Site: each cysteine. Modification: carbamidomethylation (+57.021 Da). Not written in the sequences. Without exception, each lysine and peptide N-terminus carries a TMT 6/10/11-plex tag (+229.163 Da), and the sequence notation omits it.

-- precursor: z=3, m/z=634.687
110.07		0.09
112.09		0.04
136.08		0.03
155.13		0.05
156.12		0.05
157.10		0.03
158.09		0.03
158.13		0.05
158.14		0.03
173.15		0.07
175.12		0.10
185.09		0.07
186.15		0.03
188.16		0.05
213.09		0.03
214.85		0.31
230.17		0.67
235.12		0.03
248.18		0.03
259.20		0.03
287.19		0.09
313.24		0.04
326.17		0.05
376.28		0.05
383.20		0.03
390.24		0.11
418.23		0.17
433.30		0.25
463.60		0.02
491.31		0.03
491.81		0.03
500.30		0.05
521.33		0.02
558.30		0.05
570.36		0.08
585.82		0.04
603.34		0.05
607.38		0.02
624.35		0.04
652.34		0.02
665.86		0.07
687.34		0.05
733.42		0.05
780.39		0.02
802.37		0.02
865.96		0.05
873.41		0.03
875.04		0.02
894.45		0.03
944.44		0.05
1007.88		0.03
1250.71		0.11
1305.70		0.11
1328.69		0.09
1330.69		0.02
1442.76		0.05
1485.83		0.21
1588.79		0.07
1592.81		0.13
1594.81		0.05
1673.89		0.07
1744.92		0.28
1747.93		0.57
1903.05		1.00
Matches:
1. GMPHKCYHGK, probability 0.99
Modified residues: only the fixed ones | Elemental formula: C76[13C]12H139N20[15N]3O19S2 | Calculated mass: 1901.0373 Da | Bonds covered: 7 of 9 | Source protein: Large ribosomal subunit protein eL21 (RPL21, P46778) | Location: 51-60 | Neutral mass: 1901.039 Da
What each peak is:
110.07		0.09 <immonium H>
112.09		0.04 <n/a>
136.08		0.03 <immonium Y>
155.13		0.05 <n/a>
156.12		0.05 <n/a>
157.10		0.03 <n/a>
158.09		0.03 <n/a>
158.13		0.05 <n/a>
158.14		0.03 <n/a>
173.15		0.07 <n/a>
175.12		0.10 <n/a>
185.09		0.07 <n/a>
186.15		0.03 <n/a>
188.16		0.05 <n/a>
213.09		0.03 <n/a>
214.85		0.31 <n/a>
230.17		0.67 <tag ion>
235.12		0.03 <n/a>
248.18		0.03 <n/a>
259.20		0.03 <a1>
287.19		0.09 <b1>
313.24		0.04 <n/a>
326.17		0.05 <n/a>
376.28		0.05 <y1>
383.20		0.03 <n/a>
390.24		0.11 <a2>
418.23		0.17 <b2>
433.30		0.25 <y2>
463.60		0.02 <n/a>
491.31		0.03 <n/a>
491.81		0.03 <n/a>
500.30		0.05 <n/a>
521.33		0.02 <n/a>
558.30		0.05 <n/a>
570.36		0.08 <y3>
585.82		0.04 <n/a>
603.34		0.05 <n/a>
607.38		0.02 <n/a>
624.35		0.04 <a4>
652.34		0.02 <b4>
665.86		0.07 <n/a>
687.34		0.05 <n/a>
733.42		0.05 <y4>
780.39		0.02 <n/a>
802.37		0.02 <n/a>
865.96		0.05 <n/a>
873.41		0.03 <n/a>
875.04		0.02 <n/a>
894.45		0.03 <n/a>
944.44		0.05 <n/a>
1007.88		0.03 <n/a>
1250.71		0.11 <y6>
1305.70		0.11 <n/a>
1328.69		0.09 <n/a>
1330.69		0.02 <n/a>
1442.76		0.05 <n/a>
1485.83		0.21 <n/a>
1588.79		0.07 <n/a>
1592.81		0.13 <n/a>
1594.81		0.05 <n/a>
1673.89		0.07 <n/a>
1744.92		0.28 <n/a>
1747.93		0.57 <n/a>
1903.05		1.00 <n/a>

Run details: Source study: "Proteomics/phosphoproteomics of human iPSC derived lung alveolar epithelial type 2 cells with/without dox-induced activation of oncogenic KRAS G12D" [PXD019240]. The specimen is from Homo sapiens. Recorded for this sample: strain: iPSC line with NKX2-1 GFP and SFTPC tdTomato reporters; material: iPSC-derived alveolar epithelial type 2 cells; genotype: doxycycline-inducible KRAS G12D in AAVS1; extract: whole proteome; tmt mix: doxycycline vs vehicle. Proteolytic enzyme: trypsin. For these measurements the instrument was Q Exactive HF-X. Fragment peaks have been charge-reduced to 1+ wherever their charge could be determined.